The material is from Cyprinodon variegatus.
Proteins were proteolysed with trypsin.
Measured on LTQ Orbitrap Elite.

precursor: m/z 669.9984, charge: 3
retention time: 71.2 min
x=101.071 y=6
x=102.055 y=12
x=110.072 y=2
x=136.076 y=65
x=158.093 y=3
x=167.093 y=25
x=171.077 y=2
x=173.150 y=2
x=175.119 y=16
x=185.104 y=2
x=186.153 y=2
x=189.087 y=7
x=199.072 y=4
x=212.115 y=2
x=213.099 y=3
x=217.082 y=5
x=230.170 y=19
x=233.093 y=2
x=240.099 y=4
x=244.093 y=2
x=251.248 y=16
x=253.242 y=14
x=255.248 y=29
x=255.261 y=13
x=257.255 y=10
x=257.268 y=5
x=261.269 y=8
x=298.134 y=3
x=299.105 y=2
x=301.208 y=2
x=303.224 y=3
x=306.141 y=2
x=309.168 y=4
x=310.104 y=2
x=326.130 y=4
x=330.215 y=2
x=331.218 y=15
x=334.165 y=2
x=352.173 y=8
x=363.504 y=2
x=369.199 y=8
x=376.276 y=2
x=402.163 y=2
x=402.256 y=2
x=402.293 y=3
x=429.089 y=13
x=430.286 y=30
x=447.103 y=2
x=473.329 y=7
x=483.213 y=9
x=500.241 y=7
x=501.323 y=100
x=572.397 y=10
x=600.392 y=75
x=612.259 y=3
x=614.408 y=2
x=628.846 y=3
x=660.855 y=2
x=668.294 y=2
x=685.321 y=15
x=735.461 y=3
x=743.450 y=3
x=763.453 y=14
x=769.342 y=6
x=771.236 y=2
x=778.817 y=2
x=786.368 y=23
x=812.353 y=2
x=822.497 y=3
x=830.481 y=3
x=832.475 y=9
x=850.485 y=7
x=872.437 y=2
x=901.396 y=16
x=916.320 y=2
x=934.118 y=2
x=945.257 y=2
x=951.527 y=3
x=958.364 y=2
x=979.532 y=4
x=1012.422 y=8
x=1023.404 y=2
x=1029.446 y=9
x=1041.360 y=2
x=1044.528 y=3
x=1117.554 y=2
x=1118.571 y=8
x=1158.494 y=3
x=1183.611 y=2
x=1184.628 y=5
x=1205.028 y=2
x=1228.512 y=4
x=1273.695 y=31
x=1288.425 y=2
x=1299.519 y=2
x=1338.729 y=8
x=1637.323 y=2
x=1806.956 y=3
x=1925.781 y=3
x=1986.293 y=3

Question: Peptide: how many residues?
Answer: It has 15 residues.

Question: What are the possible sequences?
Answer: (+229.16)-TVAVYSEQDTGQMH(+57.02)R [probable, 90%]

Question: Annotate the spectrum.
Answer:
175.119  y1
369.199  y2
185.104  y2 2+
500.241  y3
685.321  y5
786.368  y6
901.396  y7
1029.446  y8
1158.494  y9
331.218  b1
430.286  b2
501.323  b3
600.392  b4
763.453  b5
850.485  b6
979.532  b7
158.093  y1-NH3
352.173  y2-NH3
483.213  y3-NH3
306.141  y4-NH3 2+
668.294  y5-NH3
769.342  y6-NH3
1012.422  y8-NH3
1228.512  y10-NH3
832.475  b6-H2O
303.224  a1
402.293  a2
473.329  a3
572.397  a4
735.461  a5
822.497  a6
189.087  internal-SE-CO
199.072  internal-SE-H2O
217.082  internal-SE
244.093  internal-QD
298.134  internal-MH(+57.02)-CO
326.130  internal-MH(+57.02)
402.163  internal-QDTG
101.071  imm Q
102.055  imm E
110.072  imm H
136.076  imm Y
230.170  tag ion

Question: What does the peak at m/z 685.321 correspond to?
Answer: m/z 685.321 is identified as y5, representing the last 5 residues (GQMHR), charge 1+.